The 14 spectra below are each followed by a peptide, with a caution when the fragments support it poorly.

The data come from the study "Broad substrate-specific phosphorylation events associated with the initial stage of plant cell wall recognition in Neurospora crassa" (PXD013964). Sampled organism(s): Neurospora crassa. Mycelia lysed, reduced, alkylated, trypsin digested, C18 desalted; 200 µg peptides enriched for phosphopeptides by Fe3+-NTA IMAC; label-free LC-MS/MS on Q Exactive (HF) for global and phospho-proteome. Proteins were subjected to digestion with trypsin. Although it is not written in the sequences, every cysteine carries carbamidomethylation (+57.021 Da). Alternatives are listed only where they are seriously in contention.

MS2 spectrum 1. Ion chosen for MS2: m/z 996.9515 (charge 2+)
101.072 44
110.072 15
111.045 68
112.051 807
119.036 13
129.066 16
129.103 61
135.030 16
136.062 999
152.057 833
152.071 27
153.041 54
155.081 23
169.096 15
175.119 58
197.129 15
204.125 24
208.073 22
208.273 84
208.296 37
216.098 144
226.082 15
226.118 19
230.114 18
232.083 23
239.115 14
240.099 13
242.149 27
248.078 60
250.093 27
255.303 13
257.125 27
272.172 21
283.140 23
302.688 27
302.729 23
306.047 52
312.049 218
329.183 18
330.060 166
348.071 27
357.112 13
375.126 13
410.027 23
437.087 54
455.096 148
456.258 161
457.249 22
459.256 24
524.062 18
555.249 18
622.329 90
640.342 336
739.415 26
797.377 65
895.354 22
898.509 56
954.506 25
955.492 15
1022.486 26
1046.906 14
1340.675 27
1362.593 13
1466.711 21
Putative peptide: ATQQGSPTS(ph)TSGAVPSPPSR
ID confidence: 30%
Competing matches: ATQQGS(ph)PTSTSGAVPSPPSR 25%; ATQQGSPTST(ph)SGAVPSPPSR 25%; ATQQGSPT(ph)STSGAVPSPPSR 5%; other 15%
Peak identities under the best match: 640.34 y6, 456.26 y4, 622.33 y6-H2O, 175.12 y1, 101.07 immonium Q, 739.42 y7, 954.51 y10, 155.08 b2-H2O, 283.14 b3-H2O, 1466.71 y16-H3PO4, 555.25 b6-H2O

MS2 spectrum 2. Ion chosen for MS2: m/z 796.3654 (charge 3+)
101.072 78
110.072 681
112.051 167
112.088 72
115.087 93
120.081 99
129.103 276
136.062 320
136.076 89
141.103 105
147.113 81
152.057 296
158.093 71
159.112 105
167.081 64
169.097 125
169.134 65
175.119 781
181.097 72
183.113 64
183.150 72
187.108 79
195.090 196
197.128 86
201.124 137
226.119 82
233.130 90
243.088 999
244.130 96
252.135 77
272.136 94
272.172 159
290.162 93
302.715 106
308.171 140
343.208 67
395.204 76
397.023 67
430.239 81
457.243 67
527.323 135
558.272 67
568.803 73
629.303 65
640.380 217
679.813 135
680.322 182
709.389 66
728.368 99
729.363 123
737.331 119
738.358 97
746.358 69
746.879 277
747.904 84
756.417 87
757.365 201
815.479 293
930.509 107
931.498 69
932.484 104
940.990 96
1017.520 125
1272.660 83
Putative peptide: TGVHYAQPYLT(ph)PATS(ph)PLSAPR
ID confidence: 85%
Competing matches: TGVHYAQPYLTPAT(ph)S(ph)PLSAPR 5%
Monoisotopic mass: 2386.0760 Da; Order taken from the database: T1-H4, P8-S15, P16-L17
Peak identities under the best match: 175.12 y1, 110.07 immonium H, 640.38 y6, 757.37 b7, 272.17 y2, 729.36 a7, 136.08 immonium Y, 430.24 y4, 101.07 immonium Q, 395.20 b4, 112.09 immonium R-NH3, 158.09 y1-NH3, 343.21 y3, 558.27 b5, 709.39 y7-H3PO4, 629.30 b6

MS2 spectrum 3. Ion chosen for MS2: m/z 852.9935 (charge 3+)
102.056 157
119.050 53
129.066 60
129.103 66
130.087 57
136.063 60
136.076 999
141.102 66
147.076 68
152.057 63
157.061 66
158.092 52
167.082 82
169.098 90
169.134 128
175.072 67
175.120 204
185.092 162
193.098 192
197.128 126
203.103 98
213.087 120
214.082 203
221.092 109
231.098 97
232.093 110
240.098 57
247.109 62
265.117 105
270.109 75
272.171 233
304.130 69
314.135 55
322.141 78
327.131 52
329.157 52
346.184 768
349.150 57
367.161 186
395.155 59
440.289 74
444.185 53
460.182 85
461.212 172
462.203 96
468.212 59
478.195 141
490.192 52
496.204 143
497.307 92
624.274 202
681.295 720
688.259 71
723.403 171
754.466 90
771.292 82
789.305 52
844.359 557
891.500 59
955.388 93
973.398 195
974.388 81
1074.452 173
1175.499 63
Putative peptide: SSGYTPDGGYS(ph)ETTTEYGYDGNR
ID confidence: 60%
Competing matches: SSGYTPDGGYSET(ph)TTEYGYDGNR 25%; SSGYTPDGGY(ph)SETTTEYGYDGNR 10%
Peak identities under the best match: 136.08 immonium Y, 346.18 y3, 681.30 y6, 844.36 y7, 175.12 y1, 214.08 b3-H2O, 624.27 y5, 973.40 y8, 193.10 int(GY-CO), 367.16 a4, 1074.45 y9, 461.21 y4, 185.09 int(PD-CO), 102.06 immonium E, 496.20 b5, 478.20 b5-H2O, 213.09 int(PD), 232.09 b3, 221.09 int(GY), 265.12 int(YT), 203.10 int(TT), 231.10 int(ET), 955.39 y8-H2O, 322.14 int(GYT), 270.11 int(PDG), 304.13 y5-NH3 2+, 147.08 a2, 175.07 b2, 157.06 b2-H2O, 1175.50 y10, 247.11 int(YT-H2O), 468.21 a5, 395.16 b4, 314.14 int(TPD), 444.19 y4-NH3, 158.09 y1-NH3, 329.16 y3-NH3, 327.13 int(PDGG), 490.19 int(PDGGY)

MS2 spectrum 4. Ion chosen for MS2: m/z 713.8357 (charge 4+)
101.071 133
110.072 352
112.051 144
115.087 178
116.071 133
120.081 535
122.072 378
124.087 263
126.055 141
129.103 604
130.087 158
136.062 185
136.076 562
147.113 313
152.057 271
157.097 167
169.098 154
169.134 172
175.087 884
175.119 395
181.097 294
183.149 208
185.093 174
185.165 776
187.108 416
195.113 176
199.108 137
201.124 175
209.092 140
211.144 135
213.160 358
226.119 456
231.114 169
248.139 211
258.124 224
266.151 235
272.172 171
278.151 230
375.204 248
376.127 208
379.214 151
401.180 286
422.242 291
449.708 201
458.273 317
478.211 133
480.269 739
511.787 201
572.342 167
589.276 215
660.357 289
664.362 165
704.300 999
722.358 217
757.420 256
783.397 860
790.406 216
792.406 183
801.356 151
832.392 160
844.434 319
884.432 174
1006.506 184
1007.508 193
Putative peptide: DYRDPGPPPPT(ph)PPKTGYGYGSPQSLK
ID confidence: 30%
Competing matches: DYRDPGPPPPTPPKTGYGY(ph)GSPQSLK 15%; DYRDPGPPPPTPPKTGY(ph)GYGSPQSLK 15%; other 40%
Peak identities under the best match: 704.30 b6, 129.10 y1-H2O, 136.08 immonium Y, 147.11 y1, 401.18 b7 2+, 790.41 y15 2+, 449.71 b8 2+, 572.34 y5, 130.09 y1-NH3, 801.36 b7, 101.07 immonium Q

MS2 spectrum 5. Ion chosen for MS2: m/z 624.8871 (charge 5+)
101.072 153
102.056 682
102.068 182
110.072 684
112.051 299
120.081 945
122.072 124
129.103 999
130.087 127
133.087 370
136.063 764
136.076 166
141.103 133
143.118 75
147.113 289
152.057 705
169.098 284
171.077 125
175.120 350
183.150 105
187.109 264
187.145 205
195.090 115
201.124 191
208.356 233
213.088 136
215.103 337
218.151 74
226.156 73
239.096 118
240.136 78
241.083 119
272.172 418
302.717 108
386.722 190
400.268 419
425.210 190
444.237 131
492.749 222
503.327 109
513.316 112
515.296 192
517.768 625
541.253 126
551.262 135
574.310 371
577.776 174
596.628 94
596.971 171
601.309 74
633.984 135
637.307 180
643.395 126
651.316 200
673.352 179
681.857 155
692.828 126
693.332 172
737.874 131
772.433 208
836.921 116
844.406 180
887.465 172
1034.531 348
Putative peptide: IDGHQVGHPSGS(ph)FTEENTIFDEKDKPR
ID confidence: 45%
Competing matches: IDGHQVGHPS(ph)GSFTEENTIFDEKDKPR 40%; IDGHQVGHPSGSFT(ph)EENTIFDEKDKPR 10%
Peak identities under the best match: 120.08 immonium F, 110.07 immonium H, 102.06 immonium E, 517.77 y8 2+, 400.27 y3, 272.17 y2, 574.31 y9 2+, 175.12 y1, 1034.53 y8, 772.43 y6, 651.32 b13-H3PO4 2+, 515.30 y4, 201.12 a2, 386.72 y6 2+, 844.41 b8, 673.35 y11-NH3 2+, 577.78 b12-H3PO4 2+, 887.47 y7, 681.86 y11 2+, 101.07 immonium Q, 551.26 b5, 444.24 y7 2+, 737.87 y12-NH3 2+, 643.40 y5, 195.09 int(GH), 226.16 int(KP)

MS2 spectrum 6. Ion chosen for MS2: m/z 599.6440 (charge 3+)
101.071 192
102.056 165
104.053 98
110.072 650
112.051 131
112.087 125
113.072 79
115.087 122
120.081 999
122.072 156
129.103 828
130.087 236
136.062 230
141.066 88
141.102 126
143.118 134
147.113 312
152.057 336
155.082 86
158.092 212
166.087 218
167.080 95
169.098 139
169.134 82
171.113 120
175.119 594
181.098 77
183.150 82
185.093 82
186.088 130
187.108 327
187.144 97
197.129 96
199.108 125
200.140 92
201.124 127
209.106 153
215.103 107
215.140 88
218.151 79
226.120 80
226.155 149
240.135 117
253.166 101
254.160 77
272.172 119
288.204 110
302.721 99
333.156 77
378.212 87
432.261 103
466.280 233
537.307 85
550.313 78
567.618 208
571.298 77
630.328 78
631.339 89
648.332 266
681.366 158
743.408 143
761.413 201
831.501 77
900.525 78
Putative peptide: KPTITAAS(ph)SVISEKER
ID confidence: 35%
Competing matches: KPTITAASS(ph)VISEKER 35%; KPTIT(ph)AASSVISEKER 10%; KPT(ph)ITAASSVISEKER 5%
Peak identities under the best match: 175.12 y1, 648.33 y5, 158.09 y1-NH3, 761.41 y6, 102.06 immonium E, 226.16 b2, 743.41 y6-H2O, 112.09 immonium R-NH3, 432.26 y3

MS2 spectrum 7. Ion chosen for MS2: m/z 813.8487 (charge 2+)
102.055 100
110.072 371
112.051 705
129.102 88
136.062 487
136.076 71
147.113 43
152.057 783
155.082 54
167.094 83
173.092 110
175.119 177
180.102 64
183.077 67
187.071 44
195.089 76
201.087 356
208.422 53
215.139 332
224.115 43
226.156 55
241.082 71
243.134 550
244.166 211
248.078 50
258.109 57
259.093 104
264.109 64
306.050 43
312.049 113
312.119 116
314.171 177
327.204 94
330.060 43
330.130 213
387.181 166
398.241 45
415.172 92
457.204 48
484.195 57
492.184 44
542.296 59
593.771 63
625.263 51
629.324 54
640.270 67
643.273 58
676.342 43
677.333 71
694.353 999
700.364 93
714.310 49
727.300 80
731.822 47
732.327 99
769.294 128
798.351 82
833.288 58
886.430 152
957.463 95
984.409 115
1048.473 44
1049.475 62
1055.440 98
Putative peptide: LEAEEAGEASGSAT(ph)PK
ID confidence: 95%
Monoisotopic mass: 1625.6822 Da; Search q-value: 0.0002; Order taken from the database: L1-E2, G7-A9, G11-T14
Peak identities: 243.13 b2, 215.14 a2, 330.13 int(EAE), 244.17 y2, 314.17 b3, 886.43 y10-H3PO4, 312.12 int(EAE-H2O), 984.41 y10, 102.06 immonium E, 1055.44 y11, 957.46 y11-H3PO4, 327.20 y3-H3PO4, 700.36 y8-H3PO4, 129.10 y1-H2O, 727.30 y7, 640.27 y6, 542.30 y6-H3PO4, 484.20 y10-NH3 2+, 258.11 int(EAG), 226.16 y2-H2O, 629.32 y7-H3PO4, 398.24 y4-H3PO4, 147.11 y1

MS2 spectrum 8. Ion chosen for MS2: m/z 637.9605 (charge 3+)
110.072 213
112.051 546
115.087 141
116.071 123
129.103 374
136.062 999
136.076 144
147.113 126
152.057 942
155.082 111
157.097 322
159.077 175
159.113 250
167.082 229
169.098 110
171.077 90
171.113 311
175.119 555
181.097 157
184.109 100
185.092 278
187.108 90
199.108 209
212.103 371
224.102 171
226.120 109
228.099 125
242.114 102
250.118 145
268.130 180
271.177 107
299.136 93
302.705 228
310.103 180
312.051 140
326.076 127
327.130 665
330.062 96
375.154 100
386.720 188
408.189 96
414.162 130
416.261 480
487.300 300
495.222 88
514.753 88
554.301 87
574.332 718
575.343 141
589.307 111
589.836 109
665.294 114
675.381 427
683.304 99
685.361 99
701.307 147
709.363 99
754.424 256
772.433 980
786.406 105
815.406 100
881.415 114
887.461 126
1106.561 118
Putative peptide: SPGTGPQT(ph)PKGDGSFAATR
ID confidence: 70%
Competing matches: SPGT(ph)GPQTPKGDGSFAATR 15%; other 15%
Peak identities under the best match: 175.12 y1, 157.10 a2, 185.09 b2, 167.08 b2-H2O, 224.10 b3-H2O, 1106.56 y11, 881.42 y9, 242.11 b3, 815.41 y17-H3PO4 2+, 709.36 y7

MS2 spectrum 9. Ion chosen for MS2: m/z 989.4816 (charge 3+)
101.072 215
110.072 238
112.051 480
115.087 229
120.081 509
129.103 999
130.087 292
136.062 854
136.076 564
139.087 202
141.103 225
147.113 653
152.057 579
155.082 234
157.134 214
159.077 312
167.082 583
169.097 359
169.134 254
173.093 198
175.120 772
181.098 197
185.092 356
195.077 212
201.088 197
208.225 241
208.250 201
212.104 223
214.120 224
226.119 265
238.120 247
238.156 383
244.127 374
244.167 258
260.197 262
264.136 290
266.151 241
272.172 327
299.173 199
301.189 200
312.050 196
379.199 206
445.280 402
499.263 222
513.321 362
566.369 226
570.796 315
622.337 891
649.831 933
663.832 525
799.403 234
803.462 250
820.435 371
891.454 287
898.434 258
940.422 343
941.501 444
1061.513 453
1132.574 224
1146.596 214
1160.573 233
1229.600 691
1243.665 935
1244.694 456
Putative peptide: ASPSRPNSTYVS(ph)PPTTPGTGQSSAINALK
ID confidence: 90%
Monoisotopic mass: 2965.4182 Da; Order taken from the database: A1-S2, P3-R5, P6-T9, P13-T16, P17-Q21, S22-I25, N26-A27
Peak identities: 129.10 y1-H2O, 1243.67 y13, 622.34 y13 2+, 1229.60 b12-H3PO4, 147.11 y1, 136.08 immonium Y, 663.83 b13-H3PO4 2+, 1061.51 b10, 445.28 y4, 820.44 y17 2+, 159.08 b2, 130.09 y1-NH3, 260.20 y2, 898.43 b9, 803.46 y8, 238.12 b3-H2O, 1160.57 b11, 1132.57 a11, 499.26 b5, 101.07 immonium Q, 299.17 int(AIN)

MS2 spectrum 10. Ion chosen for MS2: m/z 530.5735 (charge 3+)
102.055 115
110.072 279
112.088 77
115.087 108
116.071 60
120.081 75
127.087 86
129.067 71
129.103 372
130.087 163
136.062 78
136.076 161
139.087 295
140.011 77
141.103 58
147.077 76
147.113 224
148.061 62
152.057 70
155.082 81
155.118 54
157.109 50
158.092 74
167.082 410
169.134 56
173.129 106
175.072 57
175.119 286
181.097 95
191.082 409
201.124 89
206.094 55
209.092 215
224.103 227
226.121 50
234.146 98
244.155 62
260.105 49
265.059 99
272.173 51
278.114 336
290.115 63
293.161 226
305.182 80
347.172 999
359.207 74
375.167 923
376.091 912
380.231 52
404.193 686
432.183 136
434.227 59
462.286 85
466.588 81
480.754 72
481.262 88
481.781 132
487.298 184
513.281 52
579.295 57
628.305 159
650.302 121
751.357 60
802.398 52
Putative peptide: SSS(ph)RIDLTSEEASK
ID confidence: 60%
Competing matches: S(ph)SSRIDLTSEEASK 20%; SS(ph)SRIDLTSEEASK 10%
Peak identities under the best match: 129.10 y1-H2O, 147.11 y1, 130.09 y1-NH3, 628.31 b6-H3PO4, 650.30 y6, 102.06 immonium E, 234.15 y2, 305.18 y3, 112.09 immonium R-NH3, 147.08 a2, 751.36 y7, 434.23 y4, 175.07 b2, 513.28 b5-H3PO4

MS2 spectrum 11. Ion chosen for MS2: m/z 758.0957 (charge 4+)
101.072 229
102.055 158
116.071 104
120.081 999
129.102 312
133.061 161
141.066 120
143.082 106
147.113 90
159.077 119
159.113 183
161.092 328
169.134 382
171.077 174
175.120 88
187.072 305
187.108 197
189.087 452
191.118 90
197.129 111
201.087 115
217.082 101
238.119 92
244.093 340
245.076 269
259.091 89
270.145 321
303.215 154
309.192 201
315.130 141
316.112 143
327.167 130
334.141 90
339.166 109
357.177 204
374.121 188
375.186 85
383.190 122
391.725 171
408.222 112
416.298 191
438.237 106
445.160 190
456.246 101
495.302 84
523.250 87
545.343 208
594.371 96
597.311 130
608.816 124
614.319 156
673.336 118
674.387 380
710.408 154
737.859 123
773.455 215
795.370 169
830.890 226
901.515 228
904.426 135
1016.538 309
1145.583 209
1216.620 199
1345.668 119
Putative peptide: TSVSVGT(ph)PVADQFADEEAEDQVEELRK
ID confidence: 95%
Monoisotopic mass: 3028.3550 Da; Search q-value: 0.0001; Order taken from the database: T1-S2, V3-S4, V5-Q12
Peak identities: 120.08 immonium F, 189.09 b2, 169.13 int(PV-CO), 674.39 y5, 244.09 int(DQ), 161.09 a2, 270.15 b3-H2O, 129.10 y1-H2O, 1016.54 y8, 187.07 int(AD), 245.08 int(DE), 101.07 immonium Q, 901.52 y7, 830.89 y14 2+, 773.46 y6, 1145.58 y9, 545.34 y4, 357.18 b4-H2O, 1216.62 y10, 187.11 int(SV), 416.30 y3, 445.16 int(ADEE), 374.12 int(DEE), 159.11 int(SV-CO), 171.08 b2-H2O, 795.37 y13 2+, 102.06 immonium E, 614.32 b7-H3PO4, 303.22 y2, 315.13 int(ADQ), 904.43 y15 2+, 608.82 y10 2+, 737.86 y12 2+, 1345.67 y11, 159.08 int(AD-CO), 673.34 y11 2+, 201.09 int(EA), 197.13 int(PV), 217.08 int(DE-CO), 456.25 b5-H2O, 334.14 int(FAD), 147.11 y1, 259.09 int(EE), 375.19 b4

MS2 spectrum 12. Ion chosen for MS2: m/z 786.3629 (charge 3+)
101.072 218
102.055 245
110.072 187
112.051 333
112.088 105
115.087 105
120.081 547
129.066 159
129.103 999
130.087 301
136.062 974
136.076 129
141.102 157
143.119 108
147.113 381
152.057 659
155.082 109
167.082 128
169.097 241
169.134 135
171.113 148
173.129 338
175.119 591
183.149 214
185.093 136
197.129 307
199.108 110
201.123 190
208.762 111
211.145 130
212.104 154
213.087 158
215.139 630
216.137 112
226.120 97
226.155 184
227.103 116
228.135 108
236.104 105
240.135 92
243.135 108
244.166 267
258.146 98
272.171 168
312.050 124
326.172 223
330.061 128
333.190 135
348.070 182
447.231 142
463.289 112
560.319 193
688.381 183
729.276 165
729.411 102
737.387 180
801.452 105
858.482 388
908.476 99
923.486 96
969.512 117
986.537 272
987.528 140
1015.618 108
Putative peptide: EITS(ph)EDEEEEAPKLVDTSKK
ID confidence: 50%
Competing matches: EIT(ph)SEDEEEEAPKLVDTSKK 40%
Peak identities under the best match: 129.10 y1-H2O, 215.14 a2, 147.11 y1, 130.09 y1-NH3, 102.06 a1, 326.17 b3-H2O, 463.29 y4, 243.14 b2, 1015.62 y9

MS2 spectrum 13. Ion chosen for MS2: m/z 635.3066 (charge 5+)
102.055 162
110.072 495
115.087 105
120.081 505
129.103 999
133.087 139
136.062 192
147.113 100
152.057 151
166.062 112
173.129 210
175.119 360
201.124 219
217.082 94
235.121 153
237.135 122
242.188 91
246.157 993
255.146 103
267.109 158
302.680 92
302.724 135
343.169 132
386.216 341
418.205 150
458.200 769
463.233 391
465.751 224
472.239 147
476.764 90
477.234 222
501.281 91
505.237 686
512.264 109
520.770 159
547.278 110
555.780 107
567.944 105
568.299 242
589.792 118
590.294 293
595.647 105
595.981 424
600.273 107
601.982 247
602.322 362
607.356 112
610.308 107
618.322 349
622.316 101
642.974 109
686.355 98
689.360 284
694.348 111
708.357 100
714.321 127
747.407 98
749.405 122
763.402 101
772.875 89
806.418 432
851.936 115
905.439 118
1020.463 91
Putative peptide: DARDPERPRPQS(ph)PTDKILDSEALSGDAR
ID confidence: 95%
Monoisotopic mass: 3171.4946 Da; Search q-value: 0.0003; Order taken from the database: D1-R3, P5-R9, P10-D15, K16-L18, S20-E21, G25-D26
Peak identities: 246.16 y2, 458.20 b4, 505.24 y5, 175.12 y1, 618.32 y6, 689.36 y7, 102.06 immonium E, 418.21 y4, 343.17 b3, 905.44 y9, 694.35 b12-H3PO4 2+, 547.28 b9 2+, 600.27 b15 3+, 1020.46 y10

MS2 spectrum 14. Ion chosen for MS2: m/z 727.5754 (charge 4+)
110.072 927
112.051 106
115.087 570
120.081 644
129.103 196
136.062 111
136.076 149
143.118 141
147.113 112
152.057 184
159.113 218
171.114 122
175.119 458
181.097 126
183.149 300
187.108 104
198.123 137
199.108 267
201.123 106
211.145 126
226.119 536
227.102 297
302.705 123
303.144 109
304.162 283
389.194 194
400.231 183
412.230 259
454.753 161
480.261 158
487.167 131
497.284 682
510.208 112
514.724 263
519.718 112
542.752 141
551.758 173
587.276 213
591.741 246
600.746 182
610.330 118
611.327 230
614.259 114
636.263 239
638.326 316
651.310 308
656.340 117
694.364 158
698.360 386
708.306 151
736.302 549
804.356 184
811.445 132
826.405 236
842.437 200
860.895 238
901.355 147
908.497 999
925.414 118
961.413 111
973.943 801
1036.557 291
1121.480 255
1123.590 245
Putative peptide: SVRS(ph)PEPQPELSQRDPEEDAFEER
ID confidence: 85%
Competing matches: other 15%
Monoisotopic mass: 2906.2720 Da; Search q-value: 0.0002; Order taken from the database: S1-V2, R3-S4, P5-E6, P7-Q8, S12-D15, P16-D19, A20-E22
Peak identities: 973.94 y16 2+, 120.08 immonium F, 736.30 b6, 175.12 y1, 638.33 b6-H3PO4, 651.31 y5, 304.16 y2, 412.23 b4-H3PO4, 1121.48 y9, 860.90 y14 2+, 159.11 a2, 804.36 y13 2+, 708.31 a6, 925.41 y15 2+, 510.21 b4, 961.41 b8, 187.11 b2